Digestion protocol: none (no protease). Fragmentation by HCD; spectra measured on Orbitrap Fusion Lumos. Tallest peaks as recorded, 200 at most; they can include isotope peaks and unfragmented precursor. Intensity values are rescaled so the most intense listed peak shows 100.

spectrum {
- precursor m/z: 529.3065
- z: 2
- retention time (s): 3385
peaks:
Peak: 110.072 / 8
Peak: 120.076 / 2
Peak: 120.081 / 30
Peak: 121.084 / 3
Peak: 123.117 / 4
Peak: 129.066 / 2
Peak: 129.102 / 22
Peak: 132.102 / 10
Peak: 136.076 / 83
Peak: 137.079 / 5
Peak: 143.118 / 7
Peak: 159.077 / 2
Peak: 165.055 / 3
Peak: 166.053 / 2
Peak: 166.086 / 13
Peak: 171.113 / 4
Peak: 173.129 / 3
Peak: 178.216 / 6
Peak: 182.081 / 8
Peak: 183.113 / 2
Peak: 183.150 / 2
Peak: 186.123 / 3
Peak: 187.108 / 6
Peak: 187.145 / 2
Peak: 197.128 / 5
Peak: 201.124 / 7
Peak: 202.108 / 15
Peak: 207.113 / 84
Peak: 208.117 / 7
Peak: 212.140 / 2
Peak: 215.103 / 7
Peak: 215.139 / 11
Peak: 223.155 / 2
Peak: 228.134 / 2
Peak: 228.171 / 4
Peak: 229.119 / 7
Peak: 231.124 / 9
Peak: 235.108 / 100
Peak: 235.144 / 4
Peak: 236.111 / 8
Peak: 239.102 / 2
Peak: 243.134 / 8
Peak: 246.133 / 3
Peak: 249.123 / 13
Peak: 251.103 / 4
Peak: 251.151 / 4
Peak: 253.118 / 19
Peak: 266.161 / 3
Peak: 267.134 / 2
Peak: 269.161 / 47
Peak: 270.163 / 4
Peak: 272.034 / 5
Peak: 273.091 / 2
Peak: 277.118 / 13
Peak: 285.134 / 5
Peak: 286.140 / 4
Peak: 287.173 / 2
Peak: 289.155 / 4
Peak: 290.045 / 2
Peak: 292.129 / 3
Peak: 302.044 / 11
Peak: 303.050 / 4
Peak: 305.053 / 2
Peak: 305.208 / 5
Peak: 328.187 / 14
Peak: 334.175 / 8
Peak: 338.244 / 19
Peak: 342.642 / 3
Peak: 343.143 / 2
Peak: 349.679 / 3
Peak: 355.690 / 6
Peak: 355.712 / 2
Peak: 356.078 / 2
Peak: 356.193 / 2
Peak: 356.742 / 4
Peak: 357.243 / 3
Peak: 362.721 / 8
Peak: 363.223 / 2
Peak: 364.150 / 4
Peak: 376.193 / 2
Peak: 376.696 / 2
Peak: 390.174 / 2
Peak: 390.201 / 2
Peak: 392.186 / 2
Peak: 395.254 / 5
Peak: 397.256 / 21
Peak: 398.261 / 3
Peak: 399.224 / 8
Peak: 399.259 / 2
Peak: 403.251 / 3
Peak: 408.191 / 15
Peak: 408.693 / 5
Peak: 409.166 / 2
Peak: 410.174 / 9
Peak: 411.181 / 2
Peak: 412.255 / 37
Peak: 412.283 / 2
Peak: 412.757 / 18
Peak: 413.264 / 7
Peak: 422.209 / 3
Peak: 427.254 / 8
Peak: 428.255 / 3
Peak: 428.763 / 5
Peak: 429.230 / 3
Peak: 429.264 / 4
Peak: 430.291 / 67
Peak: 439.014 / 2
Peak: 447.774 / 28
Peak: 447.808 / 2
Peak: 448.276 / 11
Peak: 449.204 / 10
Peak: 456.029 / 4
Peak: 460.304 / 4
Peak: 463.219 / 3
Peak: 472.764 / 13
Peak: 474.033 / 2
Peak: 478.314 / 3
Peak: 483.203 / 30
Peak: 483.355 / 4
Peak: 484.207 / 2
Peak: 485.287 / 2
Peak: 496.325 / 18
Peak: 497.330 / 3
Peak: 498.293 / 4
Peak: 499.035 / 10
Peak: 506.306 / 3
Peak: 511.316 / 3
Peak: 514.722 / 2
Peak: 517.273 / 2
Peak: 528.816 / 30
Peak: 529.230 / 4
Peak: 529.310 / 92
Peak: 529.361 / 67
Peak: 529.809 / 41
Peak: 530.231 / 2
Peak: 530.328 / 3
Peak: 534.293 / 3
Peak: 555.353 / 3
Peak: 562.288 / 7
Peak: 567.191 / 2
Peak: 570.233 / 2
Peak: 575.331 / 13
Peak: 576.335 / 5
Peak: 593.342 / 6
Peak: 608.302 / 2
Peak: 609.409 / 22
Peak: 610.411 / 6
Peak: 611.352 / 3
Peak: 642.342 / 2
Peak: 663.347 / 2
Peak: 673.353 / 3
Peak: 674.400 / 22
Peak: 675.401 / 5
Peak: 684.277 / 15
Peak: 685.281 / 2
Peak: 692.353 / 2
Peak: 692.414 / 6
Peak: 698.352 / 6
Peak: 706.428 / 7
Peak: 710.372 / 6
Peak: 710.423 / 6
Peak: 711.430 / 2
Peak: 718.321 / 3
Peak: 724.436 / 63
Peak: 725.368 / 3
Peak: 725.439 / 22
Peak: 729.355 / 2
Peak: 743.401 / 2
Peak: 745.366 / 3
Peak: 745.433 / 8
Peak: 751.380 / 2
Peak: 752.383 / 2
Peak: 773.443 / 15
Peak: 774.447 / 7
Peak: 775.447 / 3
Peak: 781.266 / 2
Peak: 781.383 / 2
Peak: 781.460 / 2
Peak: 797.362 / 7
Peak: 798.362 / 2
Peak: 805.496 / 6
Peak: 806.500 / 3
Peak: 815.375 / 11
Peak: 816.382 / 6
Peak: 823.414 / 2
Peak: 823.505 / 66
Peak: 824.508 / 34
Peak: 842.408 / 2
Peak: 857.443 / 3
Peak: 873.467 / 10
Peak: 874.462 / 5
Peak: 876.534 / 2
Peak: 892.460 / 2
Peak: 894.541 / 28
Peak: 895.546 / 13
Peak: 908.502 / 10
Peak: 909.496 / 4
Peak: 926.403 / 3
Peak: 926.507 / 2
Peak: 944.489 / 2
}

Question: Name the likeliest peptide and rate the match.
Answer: YAVDLVKHI (confidence 99%)

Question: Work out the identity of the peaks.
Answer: y1 at 132.102; y2 at 269.161; y3 at 397.256; y4 at 496.325; y5 at 609.409; y5 2+ at 305.208; y6 at 724.436; y6 2+ at 362.721; y7 at 823.505; y7 2+ at 412.255; y8 at 894.541; y8 2+ at 447.774; b2 at 235.108; b3 at 334.175; b4 at 449.204; b5 at 562.288; b8 at 926.507; y2-H2O at 251.151; y4-H2O at 478.314; y6-H2O at 706.428; y7-H2O at 805.496; y7-H2O 2+ at 403.251; y8-H2O at 876.534; b8-H2O at 908.502; a2 at 207.113; a5 at 534.293; prec 2+ at 529.310; internal-AV-CO at 143.118; internal-AV at 171.113; internal-VD-CO at 187.108; internal-DL-CO at 201.124; internal-VD at 215.103; internal-VK at 228.171; internal-DL at 229.119; internal-KH at 266.161; internal-AVD at 286.140; internal-VDL at 328.187; internal-AVDL at 399.224; internal-VDLV at 427.254; immonium H at 110.072; immonium Y at 136.076; immonium Y 13C at 137.079; a2 13C at 208.117; b2 13C at 236.111; y2 13C at 270.163; y6 2+ 13C at 363.223; y3 13C at 398.261; y7 2+ 13C at 412.757; internal-VDLV 13C at 428.255; y8 2+ 13C at 448.276; y4 13C at 497.330; prec 2+ 13C at 529.809; y5 13C at 610.411; y6 13C at 725.439; y7-H2O 13C at 806.500; y7 13C at 824.508; y8 13C at 895.546

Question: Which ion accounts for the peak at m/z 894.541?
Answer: The m/z 894.541 peak is y8, meaning the last 8 residues (AVDLVKHI), charge 1+.

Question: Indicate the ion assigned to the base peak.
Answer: m/z 235.108 corresponds to b2, i.e. the first 2 residues (YA), charge 1+.

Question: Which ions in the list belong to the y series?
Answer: y1, y2, y3, y4, y5, y6, y7 and y8.